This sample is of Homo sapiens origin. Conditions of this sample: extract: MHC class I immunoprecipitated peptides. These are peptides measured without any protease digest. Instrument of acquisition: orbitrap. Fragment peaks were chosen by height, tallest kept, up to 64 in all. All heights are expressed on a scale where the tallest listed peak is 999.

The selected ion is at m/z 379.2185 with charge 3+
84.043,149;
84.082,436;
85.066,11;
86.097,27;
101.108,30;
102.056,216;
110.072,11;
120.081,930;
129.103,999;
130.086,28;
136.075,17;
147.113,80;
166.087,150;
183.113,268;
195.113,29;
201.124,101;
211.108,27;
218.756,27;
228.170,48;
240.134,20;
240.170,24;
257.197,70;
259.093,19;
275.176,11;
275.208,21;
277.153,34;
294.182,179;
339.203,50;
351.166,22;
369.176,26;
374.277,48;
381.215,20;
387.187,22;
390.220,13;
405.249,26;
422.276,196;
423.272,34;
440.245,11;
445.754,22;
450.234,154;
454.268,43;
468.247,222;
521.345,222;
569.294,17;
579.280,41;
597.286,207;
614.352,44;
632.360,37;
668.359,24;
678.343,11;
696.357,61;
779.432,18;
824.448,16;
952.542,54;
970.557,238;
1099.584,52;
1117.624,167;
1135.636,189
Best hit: EVKEEVKKF - confident, 99%
Monoisotopic mass: 1134.6285 Da
Mass error: +4.6 ppm
Explained intensity: 64%
Bond coverage: 6 of 8
From protein: Probable ATP-dependent RNA helicase DDX46 (DDX46, Q7L014)
Taxon: Homo sapiens
Order not shown by the fragments: E1-V2
Annotation:
m/z 166.087: y1 +F
m/z 294.182: y2 +K
m/z 422.276: y3 +K
m/z 521.345: y4 +V
m/z 779.432: y6 +EE
m/z 390.220: y6(2+)
m/z 454.268: y7(2+) +K
m/z 970.557: b8
m/z 277.153: y2-NH3
m/z 405.249: y3-NH3
m/z 381.215: y6-H2O(2+)
m/z 445.754: y7-NH3(2+)
m/z 211.108: b2-H2O
m/z 339.203: b3-H2O
m/z 468.247: b4-H2O
m/z 597.286: b5-H2O
m/z 696.357: b6-H2O
m/z 824.448: b7-H2O
m/z 952.542: b8-H2O
m/z 102.056: a1
m/z 201.124: a2
m/z 1135.636: parent
m/z 228.170: internal VK
m/z 257.197: internal KK
m/z 259.093: internal EE
m/z 369.176: internal KEE-H2O
m/z 387.187: internal KEE
m/z 84.043: Imm-E-H2O
m/z 84.082: Imm-K-NH3
m/z 101.108: Imm-K
m/z 120.081: Imm-F